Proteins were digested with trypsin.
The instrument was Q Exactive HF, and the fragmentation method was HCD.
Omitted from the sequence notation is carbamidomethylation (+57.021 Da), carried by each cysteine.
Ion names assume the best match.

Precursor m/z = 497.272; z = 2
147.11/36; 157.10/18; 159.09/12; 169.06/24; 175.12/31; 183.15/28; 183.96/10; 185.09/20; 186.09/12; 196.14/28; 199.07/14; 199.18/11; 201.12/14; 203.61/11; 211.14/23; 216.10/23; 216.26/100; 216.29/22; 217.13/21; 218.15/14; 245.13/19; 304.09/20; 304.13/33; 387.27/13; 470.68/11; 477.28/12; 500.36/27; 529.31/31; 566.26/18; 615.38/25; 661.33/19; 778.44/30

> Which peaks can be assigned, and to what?
175.12 is y1 | 199.07 is b2-NH3 | 216.10 is b2 | 500.36 is y4 | 615.38 is y5 | 778.44 is y6

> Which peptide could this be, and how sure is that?
1. TNYDIVIR: confident

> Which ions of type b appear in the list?
b2.

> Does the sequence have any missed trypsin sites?
It has none.

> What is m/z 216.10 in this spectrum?
The signal at m/z 216.10 corresponds to b2, namely the first 2 residues (TN), charge 1+.